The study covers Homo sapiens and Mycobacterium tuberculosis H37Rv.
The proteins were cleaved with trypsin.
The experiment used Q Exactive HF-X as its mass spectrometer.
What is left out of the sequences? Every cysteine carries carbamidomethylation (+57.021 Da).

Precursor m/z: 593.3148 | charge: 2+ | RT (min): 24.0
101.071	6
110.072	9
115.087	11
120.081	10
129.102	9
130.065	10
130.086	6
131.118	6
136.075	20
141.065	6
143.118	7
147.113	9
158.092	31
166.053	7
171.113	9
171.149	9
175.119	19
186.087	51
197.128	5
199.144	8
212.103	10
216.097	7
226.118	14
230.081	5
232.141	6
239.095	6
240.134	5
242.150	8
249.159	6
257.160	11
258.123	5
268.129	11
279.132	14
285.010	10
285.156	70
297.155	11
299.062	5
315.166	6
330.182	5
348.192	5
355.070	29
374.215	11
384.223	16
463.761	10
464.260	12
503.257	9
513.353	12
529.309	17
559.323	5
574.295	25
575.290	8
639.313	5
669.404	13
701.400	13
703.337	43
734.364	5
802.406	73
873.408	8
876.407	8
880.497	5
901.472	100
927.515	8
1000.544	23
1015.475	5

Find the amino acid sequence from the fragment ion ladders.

At charge 2+, a precursor m/z of 593.3148 gives a neutral mass of 1184.615 Da.

y ladder, read from the C-terminal end, beginning with water plus a proton (19.018):
y1 175.119: +156.101 = R
y2 232.141: +57.022 = G
y4 374.215: +142.074 = tentatively A + A
y5 503.257: +129.042 = E
y6 574.295: +71.038 = A
y7 703.337: +129.042 = E
y8 802.406: +99.069 = V
y9 901.472: +99.066 = V
y10 1000.544: +99.072 = V
From the final y ion to the whole peptide (MH+): 185.08 = a gap that fits A + N, or G + Q (order open)

b ions, from the N-terminus, starting at a proton (1.007):
b2 186.087: +185.080 = a gap that fits A + N, or G + Q (order open)
b3 285.156: +99.069 = V
b4 384.223: +99.067 = V

These steps get as far as <185.080>VVVEAE<142.074>GR, leaving the gaps open.

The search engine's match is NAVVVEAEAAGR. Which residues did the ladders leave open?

185.080 = NA (calculated 185.080)
142.074 = AA (calculated 142.074)
Whole peptide: calculated 1184.615 Da, measured 1184.615.

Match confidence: 0.99
Marked peaks:
m/z 143.118: internal AV-28
m/z 158.092: a2
m/z 171.113: internal AV
m/z 171.149: internal VV-28
m/z 175.119: y1
m/z 186.087: b2
m/z 199.144: internal VV
m/z 232.141: y2
m/z 257.160: a3
m/z 268.129: b3-17
m/z 285.156: b3
m/z 374.215: y4
m/z 384.223: b4
m/z 503.257: y5
m/z 574.295: y6
m/z 703.337: y7
m/z 802.406: y8
m/z 901.472: y9
m/z 1000.544: y10